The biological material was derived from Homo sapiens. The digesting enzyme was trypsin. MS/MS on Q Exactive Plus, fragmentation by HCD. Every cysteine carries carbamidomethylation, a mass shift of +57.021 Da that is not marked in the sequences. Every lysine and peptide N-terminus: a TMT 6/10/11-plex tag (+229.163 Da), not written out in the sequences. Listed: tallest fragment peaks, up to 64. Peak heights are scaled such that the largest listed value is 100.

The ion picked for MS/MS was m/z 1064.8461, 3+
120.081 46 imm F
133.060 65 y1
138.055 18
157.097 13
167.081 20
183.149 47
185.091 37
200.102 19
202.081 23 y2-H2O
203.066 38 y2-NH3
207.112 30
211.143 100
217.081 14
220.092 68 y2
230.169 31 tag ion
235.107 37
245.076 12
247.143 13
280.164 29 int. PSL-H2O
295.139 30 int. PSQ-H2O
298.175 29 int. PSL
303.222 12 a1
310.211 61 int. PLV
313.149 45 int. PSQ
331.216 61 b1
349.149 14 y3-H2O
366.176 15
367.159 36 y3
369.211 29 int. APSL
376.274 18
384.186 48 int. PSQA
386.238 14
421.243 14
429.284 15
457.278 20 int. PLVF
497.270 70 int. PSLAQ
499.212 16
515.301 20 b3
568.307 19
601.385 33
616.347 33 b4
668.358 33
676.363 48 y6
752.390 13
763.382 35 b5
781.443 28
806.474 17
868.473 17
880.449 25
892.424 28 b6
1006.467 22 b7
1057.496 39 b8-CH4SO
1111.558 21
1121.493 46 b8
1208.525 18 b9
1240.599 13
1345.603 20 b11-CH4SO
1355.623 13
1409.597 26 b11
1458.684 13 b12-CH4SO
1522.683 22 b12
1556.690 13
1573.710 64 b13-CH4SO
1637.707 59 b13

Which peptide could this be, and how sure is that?
TPSTM(+15.99)ENDSSNLDPSQAPSLAQPLVFSN
Posterior probability: 0.99